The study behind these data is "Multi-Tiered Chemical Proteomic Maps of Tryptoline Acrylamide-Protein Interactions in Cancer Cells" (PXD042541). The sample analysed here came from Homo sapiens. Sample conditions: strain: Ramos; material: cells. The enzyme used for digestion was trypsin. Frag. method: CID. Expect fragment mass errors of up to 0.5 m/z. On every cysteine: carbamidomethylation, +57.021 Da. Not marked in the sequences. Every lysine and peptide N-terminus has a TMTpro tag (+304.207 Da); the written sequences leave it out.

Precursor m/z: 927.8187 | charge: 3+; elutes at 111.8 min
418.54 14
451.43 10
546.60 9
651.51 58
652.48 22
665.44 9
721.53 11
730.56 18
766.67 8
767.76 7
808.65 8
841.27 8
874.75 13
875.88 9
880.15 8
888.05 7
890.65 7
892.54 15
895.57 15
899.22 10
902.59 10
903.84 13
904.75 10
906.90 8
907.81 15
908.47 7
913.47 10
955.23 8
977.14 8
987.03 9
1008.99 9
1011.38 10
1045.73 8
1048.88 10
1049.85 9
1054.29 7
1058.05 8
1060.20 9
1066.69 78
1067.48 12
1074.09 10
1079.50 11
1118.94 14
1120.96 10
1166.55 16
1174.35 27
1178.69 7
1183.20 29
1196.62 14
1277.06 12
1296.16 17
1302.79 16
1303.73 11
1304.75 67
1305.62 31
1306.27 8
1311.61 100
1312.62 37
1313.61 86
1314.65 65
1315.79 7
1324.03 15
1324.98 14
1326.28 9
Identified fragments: 651.51 (y5) | 652.48 (y5 isotope) | 1324.03 (b9) | 1196.62 (b15++) | 1118.94 (y16++) | 1324.98 (b9 isotope) | 418.54 (b1) | 874.75 (b5) | 1011.38 (y14++) | 546.60 (b2) | 1008.99 (b12++) | 875.88 (b5 isotope) | 1045.73 (b7) | 766.67 (y6)
Peptide call: IQNTLGNYDEMKDFLTDR
Confidence: high
Modified residues: only the fixed ones
Share of listed intensity explained: 19%
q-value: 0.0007
Protein: AF4/FMR2 family member 3 (AFF3, P51826)
Taxon: Homo sapiens
Observed mass: 2780.434 Da